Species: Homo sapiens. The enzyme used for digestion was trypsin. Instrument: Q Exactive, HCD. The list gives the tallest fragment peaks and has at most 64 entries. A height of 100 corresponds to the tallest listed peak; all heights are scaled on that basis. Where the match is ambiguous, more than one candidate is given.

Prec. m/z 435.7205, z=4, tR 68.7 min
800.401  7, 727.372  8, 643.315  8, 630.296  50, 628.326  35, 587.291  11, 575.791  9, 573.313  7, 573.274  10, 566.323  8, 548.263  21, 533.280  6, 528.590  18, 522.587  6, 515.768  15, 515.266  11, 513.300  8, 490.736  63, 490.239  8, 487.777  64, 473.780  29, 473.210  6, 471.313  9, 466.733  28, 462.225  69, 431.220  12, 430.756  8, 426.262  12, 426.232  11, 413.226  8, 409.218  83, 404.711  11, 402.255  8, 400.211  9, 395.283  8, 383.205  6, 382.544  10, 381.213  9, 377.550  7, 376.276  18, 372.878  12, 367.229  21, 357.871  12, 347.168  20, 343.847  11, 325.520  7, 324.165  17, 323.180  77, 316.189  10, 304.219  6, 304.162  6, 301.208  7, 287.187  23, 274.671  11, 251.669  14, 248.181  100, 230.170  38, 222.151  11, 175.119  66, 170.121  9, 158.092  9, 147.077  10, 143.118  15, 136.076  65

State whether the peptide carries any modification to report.
Yes. What should be reported: a TMT 6/10/11-plex tag on the N-terminus.

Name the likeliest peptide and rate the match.
[TMT6plex]-GRSDYDGIGSRGDR - 99%

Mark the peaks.
immonium Y 136.076, y(1)-NH3 158.092, y(1) 175.119, b(2)^2 222.151, tag ion 230.170, b(4)^2 323.180, y(6)^2 324.165, y(3) 347.168, y(8)-H2O^2 400.211, b(5)^2 404.711, y(8)^2 409.218, b(2)-NH3 426.262, parent-H2O^4 431.220, b(6)^2 462.225, y(9)^2 466.733, b(7)^2 490.736, b(3)-NH3 513.300, b(13)^3 522.587, y(10)^2 548.263, y(5)-NH3 573.274, b(9)^2 575.791, b(4)-NH3 628.326, y(6)-NH3 630.296, y(8)-NH3 800.401

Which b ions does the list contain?
b2, b4, b5, b6, b7, b9 and b13.

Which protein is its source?
ATP-dependent RNA helicase DDX3X (DDX3X, O00571), residues 100 to 113.

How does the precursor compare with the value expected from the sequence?
Calculated m/z: 435.7210; error: -1.2 ppm.

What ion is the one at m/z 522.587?
Peak at m/z 522.587, assigned b(13)^3: the first 13 residues (GRSDYDGIGSRGD), charge 3+.